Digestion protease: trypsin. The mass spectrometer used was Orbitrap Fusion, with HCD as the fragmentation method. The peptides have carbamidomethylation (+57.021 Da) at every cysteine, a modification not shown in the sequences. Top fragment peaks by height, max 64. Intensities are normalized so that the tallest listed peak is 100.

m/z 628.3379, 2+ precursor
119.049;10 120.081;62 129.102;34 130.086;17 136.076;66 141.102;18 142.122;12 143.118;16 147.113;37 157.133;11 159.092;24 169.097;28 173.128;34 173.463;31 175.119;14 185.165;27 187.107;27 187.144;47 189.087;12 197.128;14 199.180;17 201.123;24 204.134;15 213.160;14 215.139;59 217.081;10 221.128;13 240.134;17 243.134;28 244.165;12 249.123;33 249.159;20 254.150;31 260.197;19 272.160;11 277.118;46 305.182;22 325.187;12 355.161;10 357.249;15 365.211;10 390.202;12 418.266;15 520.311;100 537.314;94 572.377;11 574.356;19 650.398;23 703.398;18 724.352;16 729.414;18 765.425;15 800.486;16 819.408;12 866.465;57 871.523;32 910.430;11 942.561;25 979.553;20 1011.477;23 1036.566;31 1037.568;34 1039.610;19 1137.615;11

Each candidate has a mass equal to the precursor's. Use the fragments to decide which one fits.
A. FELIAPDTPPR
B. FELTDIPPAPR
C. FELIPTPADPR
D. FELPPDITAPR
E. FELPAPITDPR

Answer: B

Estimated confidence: high
Labelled peaks: imm F = 120.081; y1 = 175.119; a2 = 249.123; b2 = 277.118; b3 = 390.202; y5 = 537.314; y6 = 650.398; y7 = 765.425; y8 = 866.465; y9 = 979.553